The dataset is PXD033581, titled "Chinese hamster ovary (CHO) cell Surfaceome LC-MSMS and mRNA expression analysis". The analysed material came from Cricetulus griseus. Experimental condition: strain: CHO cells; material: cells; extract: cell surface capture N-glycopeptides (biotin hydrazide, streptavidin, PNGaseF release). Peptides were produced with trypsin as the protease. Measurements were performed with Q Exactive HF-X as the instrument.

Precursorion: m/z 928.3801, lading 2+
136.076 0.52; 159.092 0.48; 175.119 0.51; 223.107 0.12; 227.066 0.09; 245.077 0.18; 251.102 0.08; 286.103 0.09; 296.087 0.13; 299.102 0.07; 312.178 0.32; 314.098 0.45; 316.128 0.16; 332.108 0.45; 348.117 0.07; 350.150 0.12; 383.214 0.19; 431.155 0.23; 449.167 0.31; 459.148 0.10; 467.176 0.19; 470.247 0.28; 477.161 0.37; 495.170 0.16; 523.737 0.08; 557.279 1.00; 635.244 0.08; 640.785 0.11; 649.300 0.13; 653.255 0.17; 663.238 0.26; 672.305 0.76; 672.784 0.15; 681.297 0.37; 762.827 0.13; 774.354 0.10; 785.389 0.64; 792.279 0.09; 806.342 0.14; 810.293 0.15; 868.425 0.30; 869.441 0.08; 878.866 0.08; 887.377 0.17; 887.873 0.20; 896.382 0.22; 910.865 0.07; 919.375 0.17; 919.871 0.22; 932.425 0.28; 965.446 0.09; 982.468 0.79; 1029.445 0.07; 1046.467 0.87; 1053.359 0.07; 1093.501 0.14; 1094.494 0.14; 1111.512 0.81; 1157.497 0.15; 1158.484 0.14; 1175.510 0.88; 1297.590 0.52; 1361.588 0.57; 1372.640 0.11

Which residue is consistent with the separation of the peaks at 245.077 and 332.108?
The residue mass of serine (S) is 87.032, which matches the gap of 87.031.

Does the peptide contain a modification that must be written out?
Yes. On the peptide: oxidation on M8 and deamidation on N10.

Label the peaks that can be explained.
175.12 y(1) +R, 312.18 y(2) +H, 383.21 y(3) +A, 470.25 y(4) +S, 557.28 y(5) +S, 672.31 y(6) +N(deam), 785.39 y(7) +L, 932.43 y(8) +M(ox), 1046.47 y(9) +N, 523.74 y(9)^2, 1175.51 y(10) +E, 1361.59 y(11) +W, 681.30 y(11)^2, 762.83 y(12)^2 +Y, 806.34 y(13)^2 +S, 245.08 b(2) +ED, 332.11 b(3) +S, 495.17 b(4) +Y, 810.29 b(6) +WE, 868.43 y(8)-CH4SO, 982.47 y(9)-CH4SO, 1029.45 y(9)-NH3, 1111.51 y(10)-CH4SO, 1157.50 y(10)-H2O, 1158.48 y(10)-NH3, 1297.59 y(11)-CH4SO, 649.30 y(11)-CH4SO^2, 672.78 y(11)-NH3^2, 227.07 b(2)-H2O, 314.10 b(3)-H2O, 477.16 b(4)-H2O, 663.24 b(5)-H2O, 792.28 b(6)-H2O, 1053.36 b(8)-H2O, 467.18 a(4), 896.38 prec-CH4SO^2, 919.38 prec-H2O^2, 919.87 prec-NH3^2, 223.11 internal SY-CO, 251.10 internal SY, 316.13 internal WE, 350.15 internal YW, 136.08 immonium Y, 159.09 immonium W

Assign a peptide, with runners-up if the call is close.
EDSYWENM(ox)LN(deam)SSAHR - 99%